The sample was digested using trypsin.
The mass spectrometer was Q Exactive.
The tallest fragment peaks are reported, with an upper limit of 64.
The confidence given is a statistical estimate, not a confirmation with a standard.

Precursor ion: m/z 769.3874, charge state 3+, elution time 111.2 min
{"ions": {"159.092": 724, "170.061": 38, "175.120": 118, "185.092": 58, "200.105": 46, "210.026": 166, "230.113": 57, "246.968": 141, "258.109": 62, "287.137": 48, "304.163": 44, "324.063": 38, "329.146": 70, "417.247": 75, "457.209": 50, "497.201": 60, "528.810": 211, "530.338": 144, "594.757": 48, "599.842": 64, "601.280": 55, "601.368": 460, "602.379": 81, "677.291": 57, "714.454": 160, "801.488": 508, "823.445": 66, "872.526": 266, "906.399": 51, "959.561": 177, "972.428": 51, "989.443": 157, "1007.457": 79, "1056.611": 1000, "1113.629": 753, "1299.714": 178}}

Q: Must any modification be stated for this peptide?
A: No.

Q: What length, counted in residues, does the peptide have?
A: It contains 22 residues.

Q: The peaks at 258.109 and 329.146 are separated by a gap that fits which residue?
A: The match is alanine (A): gap 71.037, residue mass 71.037.

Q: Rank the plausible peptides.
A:
1. QEAQGYTAGTWGPSASIALIER [99%]

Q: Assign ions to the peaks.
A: 159.09 imm W, 175.12 y(1), 185.09 int. PS, 200.11 int. AQ, 230.11 a(2), 258.11 b(2), 287.14 y(2)-NH3, 304.16 y(2), 329.15 b(3), 417.25 y(3), 457.21 b(4), 497.20 b(5)-NH3, 528.81 y(10)^2+, 530.34 y(4), 601.37 y(5), 677.29 b(6), 714.45 y(6), 801.49 y(7), 872.53 y(8), 906.40 b(9), 959.56 y(9), 989.44 b(10)-H2O, 1007.46 b(10), 1056.61 y(10), 1113.63 y(11), 1299.71 y(12)

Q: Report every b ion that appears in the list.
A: b2, b3, b4, b6, b9 and b10.

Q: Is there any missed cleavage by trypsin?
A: No missed sites.

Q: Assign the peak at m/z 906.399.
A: m/z 906.399 is labelled b(9), which refers to the first 9 residues (QEAQGYTAG), charge 1+.